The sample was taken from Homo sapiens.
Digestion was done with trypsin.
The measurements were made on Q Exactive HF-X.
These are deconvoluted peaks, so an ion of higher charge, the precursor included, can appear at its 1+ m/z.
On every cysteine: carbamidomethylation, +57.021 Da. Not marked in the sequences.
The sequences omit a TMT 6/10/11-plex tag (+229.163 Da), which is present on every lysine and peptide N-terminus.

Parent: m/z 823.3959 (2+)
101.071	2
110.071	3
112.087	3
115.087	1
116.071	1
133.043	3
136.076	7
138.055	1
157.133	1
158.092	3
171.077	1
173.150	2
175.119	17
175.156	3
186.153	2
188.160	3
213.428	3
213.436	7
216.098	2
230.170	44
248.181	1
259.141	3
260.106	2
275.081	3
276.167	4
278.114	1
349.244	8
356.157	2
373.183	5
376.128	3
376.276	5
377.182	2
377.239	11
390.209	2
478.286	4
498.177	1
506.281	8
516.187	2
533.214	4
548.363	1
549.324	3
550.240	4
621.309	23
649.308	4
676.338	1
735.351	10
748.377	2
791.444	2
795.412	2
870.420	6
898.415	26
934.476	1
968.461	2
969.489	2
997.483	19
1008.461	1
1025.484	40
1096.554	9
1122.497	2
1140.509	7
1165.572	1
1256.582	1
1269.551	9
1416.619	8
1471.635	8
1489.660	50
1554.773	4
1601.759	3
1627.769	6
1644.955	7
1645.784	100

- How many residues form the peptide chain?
  Its length is 12 residues.

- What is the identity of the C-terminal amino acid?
  Arginine, written R.

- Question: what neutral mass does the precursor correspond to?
  The expression (m/z − 1.00728) × 2 evaluates to 1644.777 Da.

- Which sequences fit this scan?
  FEDGGYVVCNTR
Certainty: 0.99
Also possible: none found

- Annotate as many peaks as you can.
  112.087 immonium R-NH3
133.043 immonium C(cam)
136.076 immonium Y
158.092 y1-NH3
175.119 y1
216.098 internal NT
230.170 intact tag
259.141 y2-NH3
260.106 internal VC
275.081 internal CN
276.167 y2
278.114 internal GGY
349.244 a1
373.183 y3-NH3
376.128 internal CNT
377.182 internal GGYV
377.239 b1
390.209 y3
478.286 a2
506.281 b2
533.214 y4-NH3
550.240 y4
621.309 b3
649.308 y5
735.351 b5
748.377 y6
870.420 a6
898.415 b6
968.461 y8
969.489 a7
997.483 b7
1008.461 y9-NH3
1025.484 y9
1096.554 b8
1122.497 y10-H2O
1140.509 y10
1256.582 b9
1269.551 y11
1645.784 prec

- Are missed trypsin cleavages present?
  Missed cleavages: none.